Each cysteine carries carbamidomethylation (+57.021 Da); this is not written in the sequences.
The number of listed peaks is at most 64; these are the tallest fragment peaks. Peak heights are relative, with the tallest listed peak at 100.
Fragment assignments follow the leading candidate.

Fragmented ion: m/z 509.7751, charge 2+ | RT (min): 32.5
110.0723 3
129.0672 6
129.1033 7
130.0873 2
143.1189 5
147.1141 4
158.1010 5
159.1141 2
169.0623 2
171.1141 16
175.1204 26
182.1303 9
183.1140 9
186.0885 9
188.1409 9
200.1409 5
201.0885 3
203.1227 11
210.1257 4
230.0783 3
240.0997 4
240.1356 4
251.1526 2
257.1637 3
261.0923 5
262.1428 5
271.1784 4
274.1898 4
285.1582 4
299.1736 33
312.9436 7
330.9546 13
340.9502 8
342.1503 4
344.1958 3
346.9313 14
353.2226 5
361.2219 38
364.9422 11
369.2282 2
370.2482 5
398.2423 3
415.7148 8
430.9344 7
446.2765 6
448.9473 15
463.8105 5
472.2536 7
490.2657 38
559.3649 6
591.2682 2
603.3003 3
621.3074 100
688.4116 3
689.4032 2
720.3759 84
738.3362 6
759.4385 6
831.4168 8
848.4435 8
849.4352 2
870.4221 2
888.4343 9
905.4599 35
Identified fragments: 143.1189 [a2]; 171.1141 [b2]; 175.1204 [y1]; 186.0885 [int(GQ)]; 257.1637 [y2-NH3]; 261.0923 [int(ME)]; 271.1784 [a3]; 274.1898 [y2]; 285.1582 [int(GQV)]; 299.1736 [b3]; 344.1958 [y3-NH3]; 361.2219 [y3]; 370.2482 [a4]; 398.2423 [b4]; 415.7148 [y7-H2O²⁺]; 472.2536 [y4-H2O]; 490.2657 [y4]; 603.3003 [y5-H2O]; 621.3074 [y5]; 720.3759 [y6]; 831.4168 [y7-NH3]; 848.4435 [y7]; 888.4343 [y8-NH3]; 905.4599 [y8]
Assignment: LGQVMESVR
Assignment confidence: secure
Elemental formula: C42H75N13O14S
Theoretical neutral mass: 1017.5277 Da
Error: +7.8 ppm
Share of listed intensity explained: 67%
From protein: Golgin subfamily A member 2 (GOLGA2, Q08379)
Protein positions: 379-387

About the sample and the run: Taxon: Homo sapiens. The fragmentation method was HCD.